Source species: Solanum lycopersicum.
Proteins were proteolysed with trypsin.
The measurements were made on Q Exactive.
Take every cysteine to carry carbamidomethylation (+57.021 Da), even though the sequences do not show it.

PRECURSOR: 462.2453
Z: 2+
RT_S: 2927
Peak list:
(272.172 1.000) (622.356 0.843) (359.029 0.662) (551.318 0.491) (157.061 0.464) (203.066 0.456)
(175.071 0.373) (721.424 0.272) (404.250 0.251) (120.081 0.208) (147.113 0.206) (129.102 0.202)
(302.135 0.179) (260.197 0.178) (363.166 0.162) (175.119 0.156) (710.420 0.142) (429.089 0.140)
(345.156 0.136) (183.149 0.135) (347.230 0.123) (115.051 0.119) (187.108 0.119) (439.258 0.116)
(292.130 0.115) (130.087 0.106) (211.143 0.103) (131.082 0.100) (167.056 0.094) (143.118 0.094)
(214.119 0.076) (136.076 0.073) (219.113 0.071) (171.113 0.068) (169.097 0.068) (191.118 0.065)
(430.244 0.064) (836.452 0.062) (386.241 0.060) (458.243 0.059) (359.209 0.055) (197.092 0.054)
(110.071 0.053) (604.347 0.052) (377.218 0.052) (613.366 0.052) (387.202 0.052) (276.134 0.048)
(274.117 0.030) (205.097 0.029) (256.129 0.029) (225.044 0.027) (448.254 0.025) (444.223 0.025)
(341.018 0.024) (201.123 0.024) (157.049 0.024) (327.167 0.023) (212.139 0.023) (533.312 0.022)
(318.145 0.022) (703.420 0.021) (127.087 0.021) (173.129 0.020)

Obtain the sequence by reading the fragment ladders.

For precursor m/z 462.2453 and charge 2+: neutral mass 922.476 Da.

Beginning at water plus a proton (19.018), read the y ions from the C-terminus:
y1 147.113: +128.095 = K
y2 260.197: +113.084 = L/I
y3 347.230: +87.033 = S
y4 404.250: +57.020 = G
y5 551.318: +147.068 = F
y6 622.356: +71.038 = A
y7 721.424: +99.068 = V
y8 836.452: +115.028 = D
Remainder from the last y ion to MH+: 87.03 = S

b ions: N-terminus first, starting mass one proton (1.007):
b2 203.066: +202.059 = a gap, perhaps A + M, or D + S
b3 302.135: +99.069 = V

The assignment is SDVAFGSIK, and calculation gives its mass as 922.476 Da. The ladders do not distinguish L from I.

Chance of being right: 99%
Interpreted peaks:
120.081: imm. F
129.102: y_1-H2O
130.087: y_1-NH3
143.118: internal VA-CO
147.113: y_1
171.113: internal VA
173.129: internal SI-CO
175.071: a_2
191.118: internal AF-CO
201.123: internal SI
203.066: b_2
205.097: internal FG
219.113: internal AF
260.197: y_2
274.117: internal FGS-H2O
276.134: internal AFG
292.130: internal FGS
302.135: b_3
347.230: y_3
363.166: internal AFGS
386.241: y_4-H2O
404.250: y_4
533.312: y_5-H2O
551.318: y_5
604.347: y_6-H2O
622.356: y_6
703.420: y_7-H2O
721.424: y_7
836.452: y_8